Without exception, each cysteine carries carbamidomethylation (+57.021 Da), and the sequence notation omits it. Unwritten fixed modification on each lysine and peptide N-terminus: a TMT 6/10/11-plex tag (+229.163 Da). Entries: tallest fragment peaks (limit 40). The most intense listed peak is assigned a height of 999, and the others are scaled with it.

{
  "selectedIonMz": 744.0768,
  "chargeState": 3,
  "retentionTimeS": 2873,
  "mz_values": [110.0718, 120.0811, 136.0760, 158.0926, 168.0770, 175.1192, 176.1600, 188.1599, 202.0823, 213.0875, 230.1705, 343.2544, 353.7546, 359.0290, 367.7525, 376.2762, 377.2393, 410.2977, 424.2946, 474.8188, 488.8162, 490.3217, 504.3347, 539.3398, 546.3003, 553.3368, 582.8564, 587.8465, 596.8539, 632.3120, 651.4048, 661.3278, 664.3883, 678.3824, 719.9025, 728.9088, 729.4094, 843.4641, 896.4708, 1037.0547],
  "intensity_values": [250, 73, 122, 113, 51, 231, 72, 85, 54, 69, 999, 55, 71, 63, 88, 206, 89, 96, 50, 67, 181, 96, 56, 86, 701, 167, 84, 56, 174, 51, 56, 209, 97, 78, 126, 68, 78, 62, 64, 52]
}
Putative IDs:
1. FKIEESYTLN(deam)SNLGR [98%]
Mods: deamidation on N10; Intensity explained: 67%; Bond coverage: 11 of 14; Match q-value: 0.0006; Source protein: Leukocyte elastase inhibitor A (Serpinb1a, Q9D154); Organism: Mus musculus; Measured neutral mass: 2229.209 Da
Annotation: y(1) +R at 175.1192 | y(5) at 546.3003 | y(6) +N(deam) at 661.3278 | b(1) +F at 377.2393 | b(2)++ +K at 367.7525 | b(3)++ +I at 424.2946 | b(4)++ +E at 488.8162 | b(5)++ +E at 553.3368 | b(6)++ +S at 596.8539 | b(7)++ +Y at 678.3824 | b(8)++ +T at 728.9088 | y(1)-NH3 at 158.0926 | b(6)-H2O++ at 587.8465 | b(8)-H2O++ at 719.9025 | int(SN) at 202.0823 | immonium F at 120.0811 | immonium Y at 136.0760 | intact tag at 230.1705 | b(8)++ isotope at 729.4094

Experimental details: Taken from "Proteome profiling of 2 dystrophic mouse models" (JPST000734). The sample is from Mus musculus. Sample conditions: strain: C57BL/6 background; material: tibialis anterior muscle; health: mixed: healthy and Duchenne muscular dystrophy models; time: 16 weeks of age; multiplexed genotypes: wild type, mdx, mdx52 (3 mice each); fraction: IEF fraction 52. Proteins were cut into peptides with trypsin. Fragmentation by HCD; spectra measured on Q Exactive.